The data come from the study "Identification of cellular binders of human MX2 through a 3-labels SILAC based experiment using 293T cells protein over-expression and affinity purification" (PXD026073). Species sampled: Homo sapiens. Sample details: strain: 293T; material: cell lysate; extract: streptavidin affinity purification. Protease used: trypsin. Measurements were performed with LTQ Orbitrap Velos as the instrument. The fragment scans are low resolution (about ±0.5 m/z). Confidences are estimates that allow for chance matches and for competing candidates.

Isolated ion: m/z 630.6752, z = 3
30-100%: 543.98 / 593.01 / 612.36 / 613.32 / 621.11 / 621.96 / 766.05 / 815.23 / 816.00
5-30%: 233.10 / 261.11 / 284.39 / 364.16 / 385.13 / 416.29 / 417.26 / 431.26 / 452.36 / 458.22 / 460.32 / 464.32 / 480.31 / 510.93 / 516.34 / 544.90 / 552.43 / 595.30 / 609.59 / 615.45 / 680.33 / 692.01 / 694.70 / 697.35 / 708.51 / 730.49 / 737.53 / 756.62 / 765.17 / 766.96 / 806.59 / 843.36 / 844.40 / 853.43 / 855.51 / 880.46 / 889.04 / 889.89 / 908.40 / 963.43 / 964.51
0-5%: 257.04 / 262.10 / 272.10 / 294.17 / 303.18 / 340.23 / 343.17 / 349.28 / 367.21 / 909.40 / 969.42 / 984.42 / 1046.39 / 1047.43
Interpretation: IFVGGIK(+4.03)EDTEEHHLR(+6.02)
ID confidence: tentative, 50%
Next best: LFVGGIK(+4.03)EDTEEHHLR(+6.02) - tentative, 50%
Assignments for the first candidate: 294.17 is y2 | 431.26 is y3 | 697.35 is y5 | 349.28 is y5^2 | 464.32 is y7^2 | 737.53 is y12^2 | 766.05 is y13^2 | 815.23 is y14^2 | 543.98 is y14^3 | 889.04 is y15^2 | 593.01 is y15^3 | 261.11 is b2 | 963.43 is b9 | 730.49 is b13^2 | 855.51 is b15^2 | 680.33 is y5-NH3 | 806.59 is y14-H2O^2 | 233.10 is a2 | 964.51 is b9 13C